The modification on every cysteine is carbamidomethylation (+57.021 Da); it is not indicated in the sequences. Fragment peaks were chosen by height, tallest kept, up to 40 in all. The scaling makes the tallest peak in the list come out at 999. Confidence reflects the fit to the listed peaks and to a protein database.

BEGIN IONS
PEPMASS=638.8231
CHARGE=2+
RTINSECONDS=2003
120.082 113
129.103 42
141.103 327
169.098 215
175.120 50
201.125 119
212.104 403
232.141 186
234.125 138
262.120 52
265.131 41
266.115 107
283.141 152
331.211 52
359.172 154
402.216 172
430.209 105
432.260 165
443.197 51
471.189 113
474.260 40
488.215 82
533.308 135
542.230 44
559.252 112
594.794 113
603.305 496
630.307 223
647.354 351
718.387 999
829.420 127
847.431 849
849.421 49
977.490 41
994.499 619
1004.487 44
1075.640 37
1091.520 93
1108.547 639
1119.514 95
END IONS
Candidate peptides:
1. APNFEANTTVGR, 99%
PTMs: none
Calculated monoisotopic mass: 1275.6208 Da
Explained intensity: 94%
Bond coverage: 11 of 11
Protein: Peroxiredoxin-6 (PRDX6, P30041)
Residues: 11-22
Taxon: Homo sapiens
Residues whose order the peaks leave open: none
Peak assignments: 120.082 [immonium F], 141.103 [a2], 169.098 [b2], 175.120 [y1], 201.125 [int(TV)], 212.104 [int(PN)], 232.141 [y2], 234.125 [int(NF-28)], 262.120 [int(NF)], 265.131 [b3-18], 266.115 [b3-17], 283.141 [b3], 331.211 [y3], 359.172 [int(PNF)], 402.216 [a4], 430.209 [b4], 432.260 [y4], 488.215 [int(PNFE)], 533.308 [y5], 542.230 [b5-17], 559.252 [b5], 594.794 [y11-17^2], 603.305 [y11^2], 630.307 [precursor-17^2], 647.354 [y6], 718.387 [y7], 829.420 [y8-18], 847.431 [y8], 994.499 [y9], 1091.520 [y10-17], 1108.547 [y10]

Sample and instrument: The sample originates from Homo sapiens. Precursors were fragmented using HCD.